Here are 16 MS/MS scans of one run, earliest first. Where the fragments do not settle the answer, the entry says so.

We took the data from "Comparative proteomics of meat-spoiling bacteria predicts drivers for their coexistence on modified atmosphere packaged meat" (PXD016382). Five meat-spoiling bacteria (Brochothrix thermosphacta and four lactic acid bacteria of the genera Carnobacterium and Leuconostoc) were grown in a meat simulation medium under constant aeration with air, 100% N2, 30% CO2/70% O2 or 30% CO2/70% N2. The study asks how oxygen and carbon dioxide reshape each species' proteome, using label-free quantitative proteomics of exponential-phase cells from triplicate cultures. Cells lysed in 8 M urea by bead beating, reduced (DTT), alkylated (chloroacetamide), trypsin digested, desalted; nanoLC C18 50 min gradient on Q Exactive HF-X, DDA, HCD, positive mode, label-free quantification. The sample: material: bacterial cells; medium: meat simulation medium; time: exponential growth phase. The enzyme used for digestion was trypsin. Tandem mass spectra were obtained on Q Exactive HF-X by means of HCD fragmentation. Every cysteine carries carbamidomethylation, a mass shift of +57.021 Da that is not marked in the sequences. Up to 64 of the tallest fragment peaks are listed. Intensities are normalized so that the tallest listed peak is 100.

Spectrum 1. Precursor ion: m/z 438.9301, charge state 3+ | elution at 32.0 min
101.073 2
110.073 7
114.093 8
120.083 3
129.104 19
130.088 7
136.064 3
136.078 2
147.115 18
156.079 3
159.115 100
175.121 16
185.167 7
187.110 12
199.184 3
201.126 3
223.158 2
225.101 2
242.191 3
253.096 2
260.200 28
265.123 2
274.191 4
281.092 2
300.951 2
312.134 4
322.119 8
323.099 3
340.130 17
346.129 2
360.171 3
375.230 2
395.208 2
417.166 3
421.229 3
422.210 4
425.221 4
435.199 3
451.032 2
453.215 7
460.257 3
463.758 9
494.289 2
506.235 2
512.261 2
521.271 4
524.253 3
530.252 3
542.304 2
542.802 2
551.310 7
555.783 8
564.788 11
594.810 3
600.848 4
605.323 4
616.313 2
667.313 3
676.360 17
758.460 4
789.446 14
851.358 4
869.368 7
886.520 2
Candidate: IVNTQGLKGEVR via the M+1 peak
How sure: 0.90
Monoisotopic mass: 1312.7463 Da; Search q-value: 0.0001
Explained peaks:
mz,ion
175.121,y1
185.167,a2
551.310,y10++
600.848,y11++
758.460,y7
274.191,y2
460.257,y4
494.289,y9++
542.802,y10-NH3++
101.073,imm Q
886.520,y8
542.304,y10-H2O++

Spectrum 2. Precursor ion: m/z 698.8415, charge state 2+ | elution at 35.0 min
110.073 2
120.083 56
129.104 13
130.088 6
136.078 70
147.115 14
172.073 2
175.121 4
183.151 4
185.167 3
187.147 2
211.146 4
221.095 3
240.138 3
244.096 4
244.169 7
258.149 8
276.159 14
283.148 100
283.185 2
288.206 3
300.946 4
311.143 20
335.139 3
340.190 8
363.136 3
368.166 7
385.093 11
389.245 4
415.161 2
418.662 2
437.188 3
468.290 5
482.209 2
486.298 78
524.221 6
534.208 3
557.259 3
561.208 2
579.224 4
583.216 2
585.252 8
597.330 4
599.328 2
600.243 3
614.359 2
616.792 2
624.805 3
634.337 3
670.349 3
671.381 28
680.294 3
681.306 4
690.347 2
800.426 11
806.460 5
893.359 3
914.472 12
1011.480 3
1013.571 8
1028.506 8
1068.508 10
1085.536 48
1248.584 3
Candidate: FYGNNEGQPLEK via the M+1 peak
How sure: 0.99
Monoisotopic mass: 1394.6466 Da; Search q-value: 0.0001
Explained peaks:
mz,ion
283.148,a2
486.298,y4
136.078,imm Y
120.083,imm F
1085.536,y10
671.381,y6
311.143,b2
147.115,y1
276.159,y2
129.104,y1-H2O
914.472,y8
800.426,y7
1068.508,y10-NH3
258.149,y2-H2O
340.190,int. PLE
1028.506,y9
368.166,b3
130.088,y1-NH3
468.290,y4-H2O
244.096,int. NE
579.224,b5-NH3
211.146,int. PL
597.330,y5-NH3
183.151,int. PL-CO
389.245,y3
335.139,int. YGN
624.805,y11++
893.359,b8-NH3
1011.480,y9-NH3
221.095,int. YG
172.073,int. GN
614.359,y5
415.161,int. GNNE
482.209,b4

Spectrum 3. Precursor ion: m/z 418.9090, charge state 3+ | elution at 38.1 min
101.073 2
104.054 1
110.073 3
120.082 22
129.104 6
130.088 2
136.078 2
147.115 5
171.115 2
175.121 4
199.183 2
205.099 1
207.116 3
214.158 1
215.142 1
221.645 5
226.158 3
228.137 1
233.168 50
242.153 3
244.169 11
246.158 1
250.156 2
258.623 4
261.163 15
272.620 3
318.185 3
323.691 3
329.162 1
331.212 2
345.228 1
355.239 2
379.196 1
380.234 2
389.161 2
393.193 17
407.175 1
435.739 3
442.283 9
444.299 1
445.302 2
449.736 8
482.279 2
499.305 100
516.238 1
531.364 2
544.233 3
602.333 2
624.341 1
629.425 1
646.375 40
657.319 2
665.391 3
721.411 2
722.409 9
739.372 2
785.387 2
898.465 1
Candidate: HN(-17.03)ATHIQIIPK
How sure: 0.70
Explained peaks:
mz,ion
393.193,b7++
244.169,y2
449.736,b8++
129.104,y1-H2O
147.115,y1
226.158,y2-H2O
272.620,b5++
544.233,b5
110.073,imm H
657.319,b6
389.161,b4-H2O
130.088,y1-NH3
101.073,imm Q
329.162,b6++
898.465,b8
516.238,a5
407.175,b4

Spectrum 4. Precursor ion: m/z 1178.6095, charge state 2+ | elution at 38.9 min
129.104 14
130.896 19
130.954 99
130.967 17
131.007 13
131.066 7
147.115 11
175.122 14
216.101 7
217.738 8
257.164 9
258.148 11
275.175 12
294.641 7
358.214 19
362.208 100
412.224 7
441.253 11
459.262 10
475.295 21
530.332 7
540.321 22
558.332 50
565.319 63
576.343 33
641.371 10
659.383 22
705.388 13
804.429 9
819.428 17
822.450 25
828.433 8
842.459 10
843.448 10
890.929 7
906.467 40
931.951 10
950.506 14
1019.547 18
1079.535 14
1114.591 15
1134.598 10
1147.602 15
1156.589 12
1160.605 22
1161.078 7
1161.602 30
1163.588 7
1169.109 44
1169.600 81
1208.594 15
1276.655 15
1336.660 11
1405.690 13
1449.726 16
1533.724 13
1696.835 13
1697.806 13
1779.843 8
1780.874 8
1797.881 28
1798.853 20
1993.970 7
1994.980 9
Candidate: KGTATVTYQEEQLSNETISQK via the M+1 peak
How sure: 0.99
Monoisotopic mass: 2354.1601 Da; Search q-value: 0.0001
Explained peaks:
mz,ion
362.208,y3
1169.600,p-NH3++
558.332,b6
1169.109,p-H2O++
906.467,y8
576.343,y5
1797.881,y15
822.450,b8
540.321,b6-H2O
659.383,b7
475.295,y4
358.214,b4
1019.547,y9
819.428,y7
1449.726,b13
1276.655,y11
1147.602,y10
1208.594,b11
129.104,y1-H2O
950.506,b9
1079.535,b10
1405.690,y12
705.388,y6
1696.835,y14
275.175,y2
441.253,b5-H2O
147.115,y1
258.148,y2-NH3
1336.660,b12
459.262,b5
641.371,b7-H2O
931.951,b17-H2O++
257.164,y2-H2O
804.429,b8-H2O
1994.980,b18 isotope
1780.874,y15-NH3
1779.843,b16
216.101,int. SQ
890.929,y15-NH3++
1993.970,b18

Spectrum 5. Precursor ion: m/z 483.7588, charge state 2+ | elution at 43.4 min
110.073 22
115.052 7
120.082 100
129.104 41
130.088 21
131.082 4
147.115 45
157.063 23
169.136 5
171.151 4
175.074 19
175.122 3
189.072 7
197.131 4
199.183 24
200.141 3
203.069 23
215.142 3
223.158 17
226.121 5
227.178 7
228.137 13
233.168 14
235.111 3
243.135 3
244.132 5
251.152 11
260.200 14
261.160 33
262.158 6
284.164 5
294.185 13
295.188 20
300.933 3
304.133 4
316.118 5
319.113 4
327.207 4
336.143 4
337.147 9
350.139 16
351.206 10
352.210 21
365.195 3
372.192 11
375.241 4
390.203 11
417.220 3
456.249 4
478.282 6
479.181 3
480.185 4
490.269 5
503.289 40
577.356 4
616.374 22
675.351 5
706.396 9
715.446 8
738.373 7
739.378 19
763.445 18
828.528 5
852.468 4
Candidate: SDFLLENK via the M+1 peak
How sure: 0.99
Monoisotopic mass: 964.4866 Da; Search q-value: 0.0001
Explained peaks:
mz,ion
120.082,imm F
147.115,y1
129.104,y1-H2O
503.289,y4
261.160,y2
199.183,int. LL-CO
203.069,b2
616.374,y5
130.088,y1-NH3
175.074,a2
763.445,y6
350.139,b3
372.192,y3-H2O
390.203,y3
227.178,int. LL
244.132,y2-NH3
243.135,int. LE
215.142,int. LE-CO

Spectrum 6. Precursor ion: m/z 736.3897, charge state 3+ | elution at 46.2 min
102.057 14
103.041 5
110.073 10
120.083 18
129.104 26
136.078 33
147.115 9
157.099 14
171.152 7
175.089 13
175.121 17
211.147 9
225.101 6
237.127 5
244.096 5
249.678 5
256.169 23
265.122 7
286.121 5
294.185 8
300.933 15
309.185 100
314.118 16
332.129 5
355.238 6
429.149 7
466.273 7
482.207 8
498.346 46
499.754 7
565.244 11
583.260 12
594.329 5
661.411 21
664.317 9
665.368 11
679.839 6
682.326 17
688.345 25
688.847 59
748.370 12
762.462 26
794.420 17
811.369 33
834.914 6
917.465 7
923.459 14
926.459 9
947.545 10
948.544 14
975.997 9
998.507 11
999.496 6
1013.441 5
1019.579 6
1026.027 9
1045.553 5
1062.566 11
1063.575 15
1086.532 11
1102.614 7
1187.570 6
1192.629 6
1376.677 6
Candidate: GVVVAIAHSNATYEEAQTAFK via the M+1 peak
How sure: 0.99
Monoisotopic mass: 2205.1066 Da; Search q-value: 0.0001
Explained peaks:
mz,ion
136.078,imm Y
129.104,a2
256.169,b3
120.083,imm F
794.420,y7
102.057,imm E
157.099,b2
923.459,y8
948.544,b10
665.368,y6
1086.532,y9
110.073,imm H
975.997,y18++
926.459,y17++
147.115,y1
294.185,y2
1102.614,b12-H2O
917.465,y17-H2O++
466.273,y4
1187.570,y10
355.238,b4
1019.579,b11
594.329,y5

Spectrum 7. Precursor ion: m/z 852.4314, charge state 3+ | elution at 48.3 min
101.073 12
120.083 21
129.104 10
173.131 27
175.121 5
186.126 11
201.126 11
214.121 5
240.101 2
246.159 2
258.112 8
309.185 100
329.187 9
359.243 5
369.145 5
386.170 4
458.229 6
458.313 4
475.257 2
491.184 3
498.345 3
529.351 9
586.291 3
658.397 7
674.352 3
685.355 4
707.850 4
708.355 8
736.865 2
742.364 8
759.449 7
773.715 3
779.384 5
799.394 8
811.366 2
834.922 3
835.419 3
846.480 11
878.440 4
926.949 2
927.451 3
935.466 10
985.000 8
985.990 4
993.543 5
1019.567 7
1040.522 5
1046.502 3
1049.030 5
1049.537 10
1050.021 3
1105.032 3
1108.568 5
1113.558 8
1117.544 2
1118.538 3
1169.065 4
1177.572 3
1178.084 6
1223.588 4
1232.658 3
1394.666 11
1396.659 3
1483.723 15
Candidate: SLQEQVNSGKPYDDFSTEAVLAR via the M+1 peak
How sure: 0.99
Monoisotopic mass: 2553.2347 Da; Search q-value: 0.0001
Explained peaks:
mz,ion
173.131,a2
120.083,imm F
1483.723,y13
101.073,imm Q
201.126,b2
186.126,int. GK
846.480,y8
1049.537,y19++ isotope
935.466,y17++
329.187,b3
529.351,y5
258.112,int. QE
985.000,y18++
1113.558,y20++
799.394,b7
742.364,y13++
759.449,y7
658.397,y6
1178.084,y21++ isotope
458.229,b4
175.121,y1
993.543,y9
1049.030,y19++
1040.522,y19-NH3++
359.243,y3
1108.568,y10
214.121,int. VN
878.440,y16++
1223.588,y11
1169.065,y21-NH3++
386.170,int. QEQ
685.355,b6
458.313,y4
1105.032,y20-NH3++
1177.572,y21++
927.451,y17-NH3++ isotope
586.291,b5
835.419,y15++ isotope
491.184,int. PYDD
834.922,y15++
240.101,int. QE-H2O
246.159,y2
926.949,y17-NH3++

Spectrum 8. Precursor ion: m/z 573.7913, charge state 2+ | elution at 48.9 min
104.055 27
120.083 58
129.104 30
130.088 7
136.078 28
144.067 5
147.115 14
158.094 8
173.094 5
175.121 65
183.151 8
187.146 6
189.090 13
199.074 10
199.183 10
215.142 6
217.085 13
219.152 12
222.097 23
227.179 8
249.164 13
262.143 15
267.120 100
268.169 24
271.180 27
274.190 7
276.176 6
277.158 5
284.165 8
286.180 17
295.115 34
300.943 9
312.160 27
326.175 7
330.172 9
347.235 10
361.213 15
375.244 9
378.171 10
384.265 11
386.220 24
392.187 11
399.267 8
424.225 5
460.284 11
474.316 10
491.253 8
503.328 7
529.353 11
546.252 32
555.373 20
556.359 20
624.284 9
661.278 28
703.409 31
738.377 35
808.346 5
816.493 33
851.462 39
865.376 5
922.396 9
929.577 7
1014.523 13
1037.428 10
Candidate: MYIYDVVDK via the M+1 peak
How sure: 0.99
Monoisotopic mass: 1144.5474 Da; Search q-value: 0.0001
Explained peaks:
mz,ion
267.120,a2
851.462,y7
738.377,y6
295.115,b2
129.104,y1-H2O
136.078,imm Y
104.055,imm M
262.143,y2
361.213,y3
147.115,y1
1014.523,y8
392.187,int. IYD
460.284,y4
378.171,int. YDV
491.253,int. IYDV
130.088,y1-NH3

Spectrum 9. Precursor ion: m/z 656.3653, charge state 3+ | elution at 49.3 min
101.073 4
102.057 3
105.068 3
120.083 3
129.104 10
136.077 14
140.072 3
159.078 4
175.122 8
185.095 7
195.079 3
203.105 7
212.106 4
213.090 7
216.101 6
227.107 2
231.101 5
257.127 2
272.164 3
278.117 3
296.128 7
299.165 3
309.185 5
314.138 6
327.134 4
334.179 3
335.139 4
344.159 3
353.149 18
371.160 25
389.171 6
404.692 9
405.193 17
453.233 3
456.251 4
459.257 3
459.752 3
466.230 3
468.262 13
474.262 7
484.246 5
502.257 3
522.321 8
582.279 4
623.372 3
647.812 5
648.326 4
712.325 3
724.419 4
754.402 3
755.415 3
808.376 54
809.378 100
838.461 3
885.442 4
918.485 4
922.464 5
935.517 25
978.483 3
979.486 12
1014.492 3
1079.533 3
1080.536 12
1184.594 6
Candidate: SQQQLLGYIPNTTPIHR via the M+1 peak
How sure: 0.99
Monoisotopic mass: 1965.0432 Da; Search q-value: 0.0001
Explained peaks:
mz,ion
935.517,y8
136.077,imm Y
468.262,y8++
175.122,y1
522.321,y4
216.101,b2
327.134,b3-NH3
918.485,b8
724.419,y6
101.073,imm Q
459.257,y8-H2O++
459.752,y8-NH3++
755.415,b7
838.461,y7
344.159,b3
623.372,y5

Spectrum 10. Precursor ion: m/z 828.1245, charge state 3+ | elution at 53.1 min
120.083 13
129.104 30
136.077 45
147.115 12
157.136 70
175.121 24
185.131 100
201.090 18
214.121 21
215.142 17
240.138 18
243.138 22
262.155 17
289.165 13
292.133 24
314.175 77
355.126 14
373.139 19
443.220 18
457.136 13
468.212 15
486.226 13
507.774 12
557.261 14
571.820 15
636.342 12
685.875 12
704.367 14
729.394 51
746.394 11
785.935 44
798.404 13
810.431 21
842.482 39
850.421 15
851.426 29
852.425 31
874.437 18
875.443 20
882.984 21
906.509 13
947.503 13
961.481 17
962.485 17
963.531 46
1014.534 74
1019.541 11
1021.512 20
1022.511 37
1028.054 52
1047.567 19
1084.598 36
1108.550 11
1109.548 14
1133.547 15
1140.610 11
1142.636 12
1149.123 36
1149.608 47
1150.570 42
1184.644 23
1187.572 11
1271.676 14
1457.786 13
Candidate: IAELENQLLSVEKPNVEIAESR via the M+1 peak
How sure: 0.99
Monoisotopic mass: 2480.3122 Da; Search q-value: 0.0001
Explained peaks:
mz,ion
185.131,b2
314.175,b3
1014.534,y9
157.136,a2
1028.054,y18++
729.394,y13++
963.531,y17++
785.935,y14++
842.482,y15++
1149.123,y20++
1084.598,y19++
175.121,y1
1184.644,y21++
243.138,int. EL
214.121,int. NV
201.090,int. AE
443.220,int. AELE
215.142,int. EL-CO
262.155,y2
571.820,y10++
1271.676,y11
704.367,y6
1457.786,y13
486.226,int. ELEN
798.404,b7
906.509,y16++
507.774,y9++
685.875,y12++
636.342,y11++
1142.636,y10
1019.541,y18-NH3++
1140.610,y20-NH3++

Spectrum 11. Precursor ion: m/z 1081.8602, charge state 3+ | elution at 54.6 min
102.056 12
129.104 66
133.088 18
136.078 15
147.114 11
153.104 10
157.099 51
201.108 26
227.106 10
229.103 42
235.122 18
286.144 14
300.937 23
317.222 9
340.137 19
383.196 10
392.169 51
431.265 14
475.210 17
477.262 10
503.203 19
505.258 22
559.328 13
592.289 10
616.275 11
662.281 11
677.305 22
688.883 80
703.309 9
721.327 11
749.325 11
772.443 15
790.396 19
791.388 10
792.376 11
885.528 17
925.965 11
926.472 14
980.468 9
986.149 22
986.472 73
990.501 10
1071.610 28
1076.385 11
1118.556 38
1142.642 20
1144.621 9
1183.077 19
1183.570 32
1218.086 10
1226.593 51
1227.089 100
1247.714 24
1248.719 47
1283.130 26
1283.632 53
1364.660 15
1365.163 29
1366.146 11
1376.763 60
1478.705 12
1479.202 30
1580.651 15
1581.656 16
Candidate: GVEPMYLSEAGQETEEDPHAWLNVQNGIK via the M+2 peak
How sure: 0.99
Monoisotopic mass: 3240.5034 Da; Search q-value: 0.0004
Explained peaks:
mz,ion
1227.089,y22++ isotope
688.883,y12++
129.104,a2
1376.763,y12
1283.632,y23++ isotope
157.099,b2
1226.593,y22++
392.169,int. PMY
229.103,int. PM
1118.556,y20++
1183.570,y21++ isotope
1479.202,y26++ isotope
1365.163,y24++ isotope
1071.610,y9
1283.130,y23++
201.108,int. PM-CO
677.305,b6
986.149,y26+++
505.258,int. PMYL
1142.642,y10
1183.077,y21++
790.396,b7
235.122,int. PH
885.528,y8
1364.660,y24++
772.443,y7
136.078,imm Y
926.472,y16++ isotope
286.144,b3
431.265,y4
559.328,y5
102.056,imm E
1478.705,y26++
721.327,int. PMYLSE
147.114,y1
925.965,y16++
227.106,int. EP
1218.086,y22-NH3++
383.196,b4
990.501,y17++
592.289,int. PMYLS
317.222,y3

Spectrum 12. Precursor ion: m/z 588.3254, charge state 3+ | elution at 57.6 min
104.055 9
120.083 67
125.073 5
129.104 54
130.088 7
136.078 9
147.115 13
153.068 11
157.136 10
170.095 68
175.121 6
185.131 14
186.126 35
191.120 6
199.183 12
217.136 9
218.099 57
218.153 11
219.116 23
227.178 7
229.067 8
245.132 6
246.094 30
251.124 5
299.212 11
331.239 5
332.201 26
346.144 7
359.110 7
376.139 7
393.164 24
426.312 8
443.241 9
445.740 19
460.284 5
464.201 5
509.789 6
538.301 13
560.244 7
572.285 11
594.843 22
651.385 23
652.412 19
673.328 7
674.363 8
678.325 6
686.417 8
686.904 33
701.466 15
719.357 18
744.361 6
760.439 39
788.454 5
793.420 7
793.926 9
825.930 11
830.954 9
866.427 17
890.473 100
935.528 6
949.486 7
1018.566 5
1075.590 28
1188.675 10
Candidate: KIALPEPFFFENGPR via the M+1 peak
How sure: 0.90
Monoisotopic mass: 1760.9250 Da; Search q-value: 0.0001
Explained peaks:
mz,ion
120.083,imm F
652.412,b6
719.357,y6
866.427,y7
572.285,y5
443.241,y4
426.312,b4
175.121,y1

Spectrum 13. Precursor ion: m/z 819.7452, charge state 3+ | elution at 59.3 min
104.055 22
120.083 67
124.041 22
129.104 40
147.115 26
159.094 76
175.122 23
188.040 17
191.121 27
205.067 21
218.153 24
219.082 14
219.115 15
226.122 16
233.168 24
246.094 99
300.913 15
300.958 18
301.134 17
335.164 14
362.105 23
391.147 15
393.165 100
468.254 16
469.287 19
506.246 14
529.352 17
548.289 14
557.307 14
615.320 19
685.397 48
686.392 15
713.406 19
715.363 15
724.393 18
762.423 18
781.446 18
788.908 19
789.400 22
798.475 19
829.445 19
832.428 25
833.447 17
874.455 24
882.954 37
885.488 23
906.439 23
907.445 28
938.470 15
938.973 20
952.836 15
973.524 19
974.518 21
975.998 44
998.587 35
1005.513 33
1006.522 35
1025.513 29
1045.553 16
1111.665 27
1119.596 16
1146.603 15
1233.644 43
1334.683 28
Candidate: MNFIWTTDLTSTTYHDALAVR via the M+1 peak
How sure: 0.99
Monoisotopic mass: 2455.1842 Da; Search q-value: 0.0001
Explained peaks:
mz,ion
393.165,b3
246.094,b2
159.094,imm W
120.083,imm F
975.998,y17++
1233.644,y11
882.954,y16++
1334.683,y12
832.428,y15++
874.455,y16-NH3++
175.122,y1
104.055,imm M
781.446,y7
724.393,y13++
301.134,int. YH
529.352,y5
1045.553,y9
1146.603,y10
506.246,b4

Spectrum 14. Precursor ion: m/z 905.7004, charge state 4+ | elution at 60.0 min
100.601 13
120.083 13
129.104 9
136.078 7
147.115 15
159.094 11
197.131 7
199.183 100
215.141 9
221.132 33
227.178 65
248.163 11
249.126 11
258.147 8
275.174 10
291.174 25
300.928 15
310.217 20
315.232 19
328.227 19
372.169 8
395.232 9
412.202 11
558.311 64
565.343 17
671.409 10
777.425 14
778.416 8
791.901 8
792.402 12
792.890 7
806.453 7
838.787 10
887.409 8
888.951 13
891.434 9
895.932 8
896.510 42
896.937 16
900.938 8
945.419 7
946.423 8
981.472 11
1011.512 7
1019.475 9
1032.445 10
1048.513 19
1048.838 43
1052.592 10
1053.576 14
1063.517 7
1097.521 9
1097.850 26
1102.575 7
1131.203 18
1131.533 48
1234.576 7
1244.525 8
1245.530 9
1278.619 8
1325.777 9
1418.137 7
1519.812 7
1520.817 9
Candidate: ILTFSDFDDQHYQLISDEFNHGVPAGIPWQK via the M+2 peak
How sure: 0.65
Lower-ranked matches: ILTFSDFDDQHYQ(+0.98)LISDEFNHGVPAGIPWQK via the M+1 peak (0.10); ILTFSDFDDQ(+0.98)HYQLISDEFNHGVPAGIPWQK via the M+1 peak (0.10); ILTFSDFDDQHYQLISDEFN(+0.98)HGVPAGIPWQK via the M+1 peak (0.05)
Explained peaks (best match):
mz,ion
199.183,a2
227.178,b2
558.311,y4
1131.533,y29+++ isotope
896.510,y8
221.132,int. TF-CO
1097.850,y28+++ isotope
310.217,b3-H2O
1048.513,y27+++
328.227,b3
1131.203,y29+++
147.115,y1
120.083,imm F
249.126,int. TF
159.094,imm W
412.202,int. PWQ
275.174,y2
1052.592,y10
215.141,int. LT
129.104,y1-H2O
1097.521,y28+++
1019.475,y26+++
891.434,y16++
900.938,p-NH3++++
258.147,y2-NH3
197.131,int. VP
136.078,imm Y

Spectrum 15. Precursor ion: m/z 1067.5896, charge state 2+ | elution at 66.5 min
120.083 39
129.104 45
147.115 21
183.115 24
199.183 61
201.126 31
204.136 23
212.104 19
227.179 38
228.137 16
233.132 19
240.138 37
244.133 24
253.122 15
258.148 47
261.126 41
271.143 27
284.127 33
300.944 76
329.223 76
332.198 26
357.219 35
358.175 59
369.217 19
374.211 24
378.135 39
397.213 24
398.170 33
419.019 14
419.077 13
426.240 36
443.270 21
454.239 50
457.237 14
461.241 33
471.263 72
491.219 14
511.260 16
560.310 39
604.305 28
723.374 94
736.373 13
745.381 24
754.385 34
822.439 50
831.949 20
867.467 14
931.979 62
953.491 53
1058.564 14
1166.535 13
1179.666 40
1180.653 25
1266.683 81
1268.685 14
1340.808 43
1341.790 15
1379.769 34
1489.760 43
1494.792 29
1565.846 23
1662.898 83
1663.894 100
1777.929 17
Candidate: ISGVNPADISILMVYVEQGK via the M+1 peak
How sure: 0.99
Monoisotopic mass: 2132.1187 Da; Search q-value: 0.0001
Explained peaks:
mz,ion
1663.894,y15 isotope
723.374,y6
1662.898,y15
1266.683,y11
329.223,a4
471.263,b5
199.183,int. IL-CO
358.175,int. SGVN
953.491,y8
822.439,y7
454.239,b5-NH3
258.148,b3
129.104,y1-H2O
1179.666,y10
560.310,y5
227.179,int. IL
240.138,b3-H2O
357.219,b4
754.385,b8
1379.769,y12
461.241,y4
284.127,int. PAD
398.170,int. NPAD
201.126,b2
1494.792,y13
271.143,int. GVN
332.198,y3
1180.653,b12
244.133,int. SGV
183.115,b2-H2O
397.213,int. PADI
1565.846,y14
204.136,y2
443.270,a5
147.115,y1
831.949,y15++
212.104,int. NP
1058.564,p-NH3++
867.467,b9
736.373,b8-H2O

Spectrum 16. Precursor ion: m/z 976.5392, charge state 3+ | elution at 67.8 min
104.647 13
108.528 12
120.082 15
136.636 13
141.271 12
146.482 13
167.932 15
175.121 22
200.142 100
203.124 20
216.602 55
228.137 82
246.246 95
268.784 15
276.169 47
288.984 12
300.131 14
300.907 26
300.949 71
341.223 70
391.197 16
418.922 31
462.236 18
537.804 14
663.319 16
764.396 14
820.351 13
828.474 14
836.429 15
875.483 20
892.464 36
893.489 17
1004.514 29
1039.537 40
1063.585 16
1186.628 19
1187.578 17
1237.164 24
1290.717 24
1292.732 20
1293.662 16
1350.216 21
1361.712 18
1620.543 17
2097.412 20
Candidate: NIILTNASGIHGVPIAESVFGM(+15.99)LLADTR via the M+2 peak
How sure: 0.85
Monoisotopic mass: 2924.5430 Da; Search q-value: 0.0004
Explained peaks:
mz,ion
200.142,a2
228.137,b2
341.223,b3
276.169,y2
1039.537,y9
892.464,y8
175.121,y1
1361.712,y13-CH4SO
462.236,y4
391.197,y3
120.082,imm F